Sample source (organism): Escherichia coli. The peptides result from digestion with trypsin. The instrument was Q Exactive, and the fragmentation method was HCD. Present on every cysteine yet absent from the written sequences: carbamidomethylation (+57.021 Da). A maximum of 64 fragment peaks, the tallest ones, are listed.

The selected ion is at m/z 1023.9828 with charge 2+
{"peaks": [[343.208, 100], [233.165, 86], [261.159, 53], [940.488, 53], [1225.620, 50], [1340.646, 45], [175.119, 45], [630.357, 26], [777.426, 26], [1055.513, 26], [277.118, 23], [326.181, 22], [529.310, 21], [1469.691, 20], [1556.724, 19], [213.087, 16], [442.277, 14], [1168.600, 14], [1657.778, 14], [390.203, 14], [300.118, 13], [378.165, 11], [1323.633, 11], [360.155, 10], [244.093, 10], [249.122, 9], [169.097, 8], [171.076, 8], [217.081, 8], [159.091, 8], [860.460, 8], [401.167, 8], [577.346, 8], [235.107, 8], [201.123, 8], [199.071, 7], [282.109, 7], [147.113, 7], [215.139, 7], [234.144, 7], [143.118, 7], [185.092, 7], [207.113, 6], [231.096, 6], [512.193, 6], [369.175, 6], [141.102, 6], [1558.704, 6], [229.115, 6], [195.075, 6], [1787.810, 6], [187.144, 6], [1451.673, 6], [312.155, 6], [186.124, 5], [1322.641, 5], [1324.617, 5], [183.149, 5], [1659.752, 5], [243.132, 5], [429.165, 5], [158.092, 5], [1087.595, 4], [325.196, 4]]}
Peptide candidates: {"LFETSEN(+0.98)GLDYFTSVPAR": "99%"}
Monoisotopic mass: 2045.9582 Da | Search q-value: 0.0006 | Protein match: NADH-quinone oxidoreductase subunit G (nuoG, Q8XCX2) | Protein positions: 785-802 | Observed mass: 2045.951 Da | Residues whose order the peaks leave open: L1-F2, P16-A17
Explained peaks:
m/z 141.102: internal PA-CO
m/z 158.092: y1-NH3+
m/z 169.097: internal PA
m/z 175.119: y1+
m/z 199.071: internal SE-H2O
m/z 213.087: internal ET-H2O
m/z 217.081: internal SE
m/z 231.096: internal ET
m/z 233.165: a2+
m/z 249.122: internal FT
m/z 261.159: b2+
m/z 277.118: internal FE
m/z 325.196: y3-H2O+
m/z 326.181: y3-NH3+
m/z 343.208: y3+
m/z 360.155: internal FET-H2O
m/z 378.165: internal FET
m/z 390.203: b3+
m/z 401.167: internal N(+0.98)GLD
m/z 442.277: y4+
m/z 529.310: y5+
m/z 630.357: y6+
m/z 777.426: y7+
m/z 940.488: y8+
m/z 1055.513: y9+
m/z 1168.600: y10+
m/z 1225.620: y11+
m/z 1322.641: y12-H2O+
m/z 1323.633: y12-NH3+
m/z 1340.646: y12+
m/z 1451.673: y13-H2O+
m/z 1469.691: y13+
m/z 1556.724: y14+
m/z 1657.778: y15+